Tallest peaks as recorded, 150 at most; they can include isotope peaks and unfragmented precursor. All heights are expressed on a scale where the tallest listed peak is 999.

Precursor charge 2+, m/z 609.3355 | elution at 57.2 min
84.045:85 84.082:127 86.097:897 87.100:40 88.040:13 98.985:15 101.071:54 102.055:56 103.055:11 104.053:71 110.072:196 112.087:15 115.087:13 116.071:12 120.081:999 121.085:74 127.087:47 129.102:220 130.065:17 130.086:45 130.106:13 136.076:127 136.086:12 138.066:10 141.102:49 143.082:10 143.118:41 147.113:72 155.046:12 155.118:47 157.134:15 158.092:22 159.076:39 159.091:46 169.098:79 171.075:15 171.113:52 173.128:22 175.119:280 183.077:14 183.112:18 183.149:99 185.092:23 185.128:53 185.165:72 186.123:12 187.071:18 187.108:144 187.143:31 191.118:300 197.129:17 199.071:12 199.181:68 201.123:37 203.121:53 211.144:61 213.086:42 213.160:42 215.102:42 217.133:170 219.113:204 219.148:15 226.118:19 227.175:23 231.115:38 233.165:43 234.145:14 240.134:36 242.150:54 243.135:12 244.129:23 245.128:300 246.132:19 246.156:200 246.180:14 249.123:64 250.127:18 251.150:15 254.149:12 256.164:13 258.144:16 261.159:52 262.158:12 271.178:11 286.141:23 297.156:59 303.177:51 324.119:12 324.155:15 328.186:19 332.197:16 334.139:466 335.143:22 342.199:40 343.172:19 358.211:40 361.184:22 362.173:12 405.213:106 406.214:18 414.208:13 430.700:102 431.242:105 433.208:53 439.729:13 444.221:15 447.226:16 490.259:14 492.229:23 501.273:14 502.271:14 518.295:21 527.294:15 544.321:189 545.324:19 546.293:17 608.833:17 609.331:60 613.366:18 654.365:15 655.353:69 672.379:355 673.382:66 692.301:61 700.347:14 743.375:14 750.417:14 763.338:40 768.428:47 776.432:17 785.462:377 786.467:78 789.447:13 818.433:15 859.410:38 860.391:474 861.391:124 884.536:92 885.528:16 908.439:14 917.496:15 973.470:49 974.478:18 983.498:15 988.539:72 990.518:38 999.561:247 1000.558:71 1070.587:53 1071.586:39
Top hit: FADVLQLQQR
P(correct): 99%
Competing matches: none found
PTMs: none
Formula: C54H88N16O16
Calculated mass: 1216.6564 Da
Precursor error: +0.0 ppm
Share of listed intensity explained: 56%
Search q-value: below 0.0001
Protein's organism: Myxococcus xanthus
Neutral mass: 1216.656 Da
Peak assignments:
mz,ion
120.081,imm. F
86.097,imm. L/I
334.139,b3
785.462,y6
672.379,y5
191.118,a2
175.119,y1
999.561,y8
219.113,b2
544.321,y4
187.108,int(DV-CO)
405.213,a4
431.242,y3
884.536,y7
84.045,imm. Q-NH3
786.467,y6 13C
121.085,imm. F 13C
185.165,int(VL-CO)
1000.558,y8 13C
655.353,y5-NH3
673.382,y5 13C
101.071,imm. Q
242.150,int(LQ)
433.208,b4
1070.587,y9
303.177,y2
768.428,y6-NH3
215.102,int(DV)
213.160,int(VL)
87.100,imm. L/I 13C
159.076,int(AD-CO)
1071.586,y9 13C
286.141,int(ADV)
158.092,y1-NH3
335.143,b3 13C
518.295,a5
545.324,y4 13C
328.186,int(DVL)
187.071,int(AD)
406.214,a4 13C
546.293,b5
112.087,imm. R-NH3
527.294,y4-NH3
414.208,y3-NH3
88.040,imm. D

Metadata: The sample under study is from Myxococcus xanthus DK 1622. The sample: strain: DK1622 derivative. Protein digestion was performed with trypsin. Instrument for these spectra: Q Exactive.